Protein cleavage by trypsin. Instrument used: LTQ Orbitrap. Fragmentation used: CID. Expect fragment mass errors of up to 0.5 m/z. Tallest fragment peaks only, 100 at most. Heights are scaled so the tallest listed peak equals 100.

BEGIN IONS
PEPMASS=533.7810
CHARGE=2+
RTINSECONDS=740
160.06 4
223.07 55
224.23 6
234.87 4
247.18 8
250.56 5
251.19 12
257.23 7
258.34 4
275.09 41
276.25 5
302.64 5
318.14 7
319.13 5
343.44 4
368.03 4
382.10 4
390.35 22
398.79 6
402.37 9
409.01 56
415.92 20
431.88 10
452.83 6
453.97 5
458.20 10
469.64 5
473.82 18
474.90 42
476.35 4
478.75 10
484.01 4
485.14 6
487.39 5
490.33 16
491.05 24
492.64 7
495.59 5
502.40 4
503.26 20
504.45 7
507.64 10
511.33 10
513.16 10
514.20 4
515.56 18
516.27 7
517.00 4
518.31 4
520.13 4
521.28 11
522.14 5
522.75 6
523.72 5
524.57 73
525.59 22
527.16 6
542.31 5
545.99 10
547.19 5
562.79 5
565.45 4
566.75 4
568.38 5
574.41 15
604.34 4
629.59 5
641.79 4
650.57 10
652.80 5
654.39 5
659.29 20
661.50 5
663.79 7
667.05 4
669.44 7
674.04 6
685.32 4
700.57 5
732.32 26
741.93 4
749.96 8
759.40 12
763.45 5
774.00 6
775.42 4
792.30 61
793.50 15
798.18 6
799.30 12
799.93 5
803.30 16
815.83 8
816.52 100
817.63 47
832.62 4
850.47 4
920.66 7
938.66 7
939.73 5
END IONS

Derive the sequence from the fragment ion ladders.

A precursor at m/z 533.7810 with charge 2+ means a neutral mass of 1065.547 Da.

y ladder from the C-terminus, baseline water + proton = 19.018:
y2 275.09: +256.07 = perhaps K/Q + K/Q
y3 390.35: +115.26 = D
y4 503.26: +112.91 = L/I
y5 574.41: +71.15 = A
y7 759.40: +184.99 = possibly A + N, or G + K/Q
y8 816.52: +57.12 = G
What is left from the last y ion to MH+: 250.03 = possibly H + L/I, or S + Y

With a proton (1.007) as the starting point, the b ladder from the N-terminus reads:
b2 251.19: +250.18 = possibly H + L/I, or S + Y
b? 792.30: +541.11 = a stretch that the mass alone does not identify
The gap from the last b ion to the whole peptide (MH+, less water) is 256.24, which corresponds to perhaps K/Q + K/Q

Sequence with mass gaps: <250.18>G<184.99>ALD<256.07>. L = Leu or Ile.

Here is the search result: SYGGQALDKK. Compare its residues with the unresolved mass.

250.18 = SY (calculated 250.095)
184.99 = GQ (calculated 185.080)
256.07 = KK (calculated 256.190)
Its calculated mass is 1065.545 Da, and the precursor gives 1065.547.

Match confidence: firm
Assignments:
223.07  a2
251.19  b2
257.23  y2-18
275.09  y2
390.35  y3
409.01  y8(2+)
490.33  y9(2+)
503.26  y4
504.45  y4 13C
524.57  precursor-18(2+)
574.41  y5
659.29  b7-18
759.40  y7
775.42  b8-17
792.30  b8
816.52  y8
817.63  y8 13C